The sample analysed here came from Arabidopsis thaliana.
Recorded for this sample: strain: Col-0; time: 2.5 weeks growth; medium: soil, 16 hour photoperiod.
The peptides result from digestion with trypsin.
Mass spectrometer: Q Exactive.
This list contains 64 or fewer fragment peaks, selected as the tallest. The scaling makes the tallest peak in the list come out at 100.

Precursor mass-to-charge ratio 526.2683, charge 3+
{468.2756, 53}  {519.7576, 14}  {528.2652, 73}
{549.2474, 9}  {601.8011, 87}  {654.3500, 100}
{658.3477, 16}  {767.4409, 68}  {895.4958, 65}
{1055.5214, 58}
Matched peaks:
468.2756 → y4
654.3500 → y5
767.4409 → y6
895.4958 → y7
1055.5214 → y8
528.2652 → y8^2
601.8011 → y9^2
658.3477 → y10^2
519.7576 → y8-NH3^2
Best hit: GGFIFC[+57.0215]QLWHVGR
How sure: firm
Mods: carbamidomethylation on C6; Theoretical neutral mass: 1575.7769 Da; Precursor mass error: +3.9 ppm